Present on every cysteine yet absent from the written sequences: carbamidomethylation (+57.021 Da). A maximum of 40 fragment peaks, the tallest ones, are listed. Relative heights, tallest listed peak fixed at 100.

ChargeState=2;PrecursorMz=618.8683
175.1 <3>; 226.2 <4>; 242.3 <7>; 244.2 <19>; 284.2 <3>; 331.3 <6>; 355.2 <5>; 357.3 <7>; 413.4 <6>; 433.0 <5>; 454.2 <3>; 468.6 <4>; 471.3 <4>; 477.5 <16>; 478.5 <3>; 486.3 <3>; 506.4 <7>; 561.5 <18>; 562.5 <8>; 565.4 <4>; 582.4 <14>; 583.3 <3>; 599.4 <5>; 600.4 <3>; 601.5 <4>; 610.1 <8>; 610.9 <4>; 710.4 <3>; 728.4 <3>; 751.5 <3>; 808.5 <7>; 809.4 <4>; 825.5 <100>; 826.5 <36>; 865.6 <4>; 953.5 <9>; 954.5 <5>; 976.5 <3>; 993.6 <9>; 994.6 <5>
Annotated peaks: 244.2: y2; 486.3: y4; 599.4: y5; 728.4: y6; 825.5: y7; 413.4: y7++; 953.5: y8; 477.5: y8++; 284.2: b3; 751.5: b7; 865.6: b8; 993.6: b9; 226.2: y2-H2O; 355.2: y3-NH3; 582.4: y5-NH3; 710.4: y6-H2O; 808.5: y7-NH3; 976.5: b9-NH3; 583.3: y5-NH3 13C; 809.4: y7-NH3 13C; 826.5: y7 13C; 954.5: y8 13C; 994.6: b9 13C
Ranking:
  LGLKPELNQPK (99%)
PTMs: none
Chemical formula: C56H97N15O16
Error: -1.4 ppm
Residues the ladder does not order: L1-L3, P10-K11

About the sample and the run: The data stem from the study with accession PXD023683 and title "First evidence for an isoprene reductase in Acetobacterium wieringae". Sample conditions: organism: enrichment culture (Acetobacterium wieringae and Comamonas sp.); material: cells; medium: H2/bicarbonate minimal medium; treatment: isoprene; time: 10 days. Cleaved with trypsin. Fragmentation was carried out by HCD, with Orbitrap Fusion Lumos as the instrument. Fragment tolerance: 0.5 m/z.